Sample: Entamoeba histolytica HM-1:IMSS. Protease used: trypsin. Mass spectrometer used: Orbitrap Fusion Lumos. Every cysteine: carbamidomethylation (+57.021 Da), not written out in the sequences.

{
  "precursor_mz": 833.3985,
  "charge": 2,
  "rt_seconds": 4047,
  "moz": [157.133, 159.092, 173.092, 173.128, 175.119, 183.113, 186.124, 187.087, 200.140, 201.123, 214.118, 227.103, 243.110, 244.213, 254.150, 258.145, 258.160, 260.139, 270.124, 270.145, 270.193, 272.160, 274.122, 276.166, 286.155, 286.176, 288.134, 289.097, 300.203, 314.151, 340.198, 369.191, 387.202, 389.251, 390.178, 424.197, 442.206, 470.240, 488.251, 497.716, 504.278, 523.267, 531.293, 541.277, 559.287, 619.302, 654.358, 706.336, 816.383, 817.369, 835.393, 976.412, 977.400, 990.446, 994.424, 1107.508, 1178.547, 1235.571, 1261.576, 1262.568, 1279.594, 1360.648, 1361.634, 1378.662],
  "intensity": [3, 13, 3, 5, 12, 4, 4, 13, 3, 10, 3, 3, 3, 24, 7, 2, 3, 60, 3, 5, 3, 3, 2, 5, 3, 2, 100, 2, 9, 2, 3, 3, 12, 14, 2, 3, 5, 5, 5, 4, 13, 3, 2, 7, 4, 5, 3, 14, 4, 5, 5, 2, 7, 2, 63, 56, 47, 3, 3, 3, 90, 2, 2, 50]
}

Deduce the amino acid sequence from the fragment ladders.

For the precursor at m/z 833.3985 in charge state 2+, the neutral mass is 1664.782 Da.

Reading from the C-terminal end, the y series starts at water plus a proton (19.018):
y1 175.119: +156.101 = R
y2 276.166: +101.047 = T
y3 389.251: +113.085 = L/I
y4 504.278: +115.027 = D
y5 619.302: +115.024 = D
y6 706.336: +87.034 = S
y8 994.424: +288.088 = a gap consistent with C(+57.02) + Q
y9 1107.508: +113.084 = L/I
y10 1178.547: +71.039 = A
y11 1279.594: +101.047 = T
y12 1378.662: +99.068 = V
From the end of the y ladder to the whole peptide (MH+): 287.13 = a gap consistent with M + R, or T + W

The b ions, taken from the N-terminus, build up from a proton (1.007):
b2 288.134: +287.127 = a gap consistent with M + R, or T + W
b3 387.202: +99.068 = V
b4 488.251: +101.049 = T
b5 559.287: +71.036 = A

Combined: (287.127 Da)VTAL(288.088 Da)SDDLTR. These steps give only the mass of each gap. I and L are not distinguished.

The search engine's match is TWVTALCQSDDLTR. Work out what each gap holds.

287.127 = TW (calculated 287.127)
288.088 = C(+57.02)Q (calculated 288.089)
The peptide's calculated mass is 1664.783 Da.

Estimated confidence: firm
Ions assigned: 175.119 y1, 276.166 y2, 389.251 y3, 504.278 y4, 619.302 y5, 706.336 y6, 994.424 y8, 497.716 y8²⁺, 1107.508 y9, 1178.547 y10, 1279.594 y11, 1378.662 y12, 288.134 b2, 387.202 b3, 488.251 b4, 559.287 b5, 816.383 y7-H2O, 817.369 y7-NH3, 976.412 y8-H2O, 977.400 y8-NH3, 1261.576 y11-H2O, 1262.568 y11-NH3, 1360.648 y12-H2O, 1361.634 y12-NH3, 270.124 b2-H2O, 369.191 b3-H2O, 470.240 b4-H2O, 541.277 b5-H2O, 654.358 b6-H2O, 260.139 a2, 531.293 a5, 173.092 internal TA, 173.128 internal VT-CO, 183.113 internal VT-H2O, 201.123 internal VT, 254.150 internal VTA-H2O, 258.160 internal WV-CO, 272.160 internal VTA, 274.122 internal LC, 286.155 internal WV, 286.176 internal TAL, 289.097 internal CQ, 159.092 imm(W)